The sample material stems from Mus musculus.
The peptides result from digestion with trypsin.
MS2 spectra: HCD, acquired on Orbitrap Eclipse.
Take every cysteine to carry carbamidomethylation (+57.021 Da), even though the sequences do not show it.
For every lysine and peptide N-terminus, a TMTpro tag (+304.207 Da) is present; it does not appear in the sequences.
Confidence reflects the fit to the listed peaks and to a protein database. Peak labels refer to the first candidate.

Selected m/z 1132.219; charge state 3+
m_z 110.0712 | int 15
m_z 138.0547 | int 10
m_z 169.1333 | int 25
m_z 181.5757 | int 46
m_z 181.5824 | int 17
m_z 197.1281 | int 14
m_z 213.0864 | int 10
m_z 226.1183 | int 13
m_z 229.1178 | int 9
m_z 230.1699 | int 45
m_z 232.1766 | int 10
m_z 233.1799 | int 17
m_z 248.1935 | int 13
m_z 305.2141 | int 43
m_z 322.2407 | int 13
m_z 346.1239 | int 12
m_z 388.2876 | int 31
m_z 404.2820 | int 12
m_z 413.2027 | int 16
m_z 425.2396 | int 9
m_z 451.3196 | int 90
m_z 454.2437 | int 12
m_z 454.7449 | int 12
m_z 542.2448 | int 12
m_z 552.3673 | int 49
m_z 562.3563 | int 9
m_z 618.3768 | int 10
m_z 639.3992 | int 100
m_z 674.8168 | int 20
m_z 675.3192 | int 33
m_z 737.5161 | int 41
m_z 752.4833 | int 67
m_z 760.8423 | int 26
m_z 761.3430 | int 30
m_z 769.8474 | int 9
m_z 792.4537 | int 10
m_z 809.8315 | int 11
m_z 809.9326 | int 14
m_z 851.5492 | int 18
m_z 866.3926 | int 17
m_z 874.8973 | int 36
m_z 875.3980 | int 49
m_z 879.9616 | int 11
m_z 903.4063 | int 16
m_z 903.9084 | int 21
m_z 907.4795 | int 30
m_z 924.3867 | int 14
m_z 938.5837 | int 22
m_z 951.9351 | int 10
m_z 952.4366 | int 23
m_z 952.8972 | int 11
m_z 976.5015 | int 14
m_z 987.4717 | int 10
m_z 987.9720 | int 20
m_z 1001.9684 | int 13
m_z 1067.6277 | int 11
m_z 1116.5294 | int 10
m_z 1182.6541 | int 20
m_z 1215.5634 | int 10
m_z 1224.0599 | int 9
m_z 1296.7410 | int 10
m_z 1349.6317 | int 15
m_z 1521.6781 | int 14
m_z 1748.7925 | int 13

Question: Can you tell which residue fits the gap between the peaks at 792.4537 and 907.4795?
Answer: Between the peaks lies a gap of 115.0258, matching aspartate (D), for which the residue mass is 115.0269.

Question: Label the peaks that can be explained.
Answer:
ion	m/z
y3	639.3992
y1	451.3196
y4	752.4833
b13-H3PO4++ M+1	875.3980
y2	552.3673
intact tag	305.2141
b13-H3PO4++	874.8973
b9-H3PO4++ M+1	675.3192
b5	907.4795
b11-H3PO4++ M+1	761.3430
b11-H3PO4++	760.8423
internal PV-CO	169.1333
y6	938.5837
b14-H3PO4++ M+1	903.9084
b9-H3PO4++	674.8168
y8	1182.6541
y5	851.5492
b14-H3PO4++	903.4063
internal PV	197.1281
b6-H3PO4	976.5015
b13-H3PO4	1748.7925
b5++ M+1	454.7449
internal TED	346.1239
b5++	454.2437
b11++	809.8315
y7	1067.6277
b4	792.4537
b15-H3PO4++	951.9351
internal PVID	425.2396
internal DL	229.1178

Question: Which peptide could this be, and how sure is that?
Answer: TRTEDS[+79.9663]EQDGDLDGPVIDESVLSTK - 0.99

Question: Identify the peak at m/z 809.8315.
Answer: Ion b11++ is the peak at m/z 809.8315: the first 11 residues (TRTEDSEQDGD), charge 2+.

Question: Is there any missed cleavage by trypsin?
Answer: Yes; the enzyme missed 1, after R2.

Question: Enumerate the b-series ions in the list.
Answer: b4, b5 and b11.

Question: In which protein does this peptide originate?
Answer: Terminal uridylyltransferase 7 (Tut7, Q5BLK4), residues 188 to 212.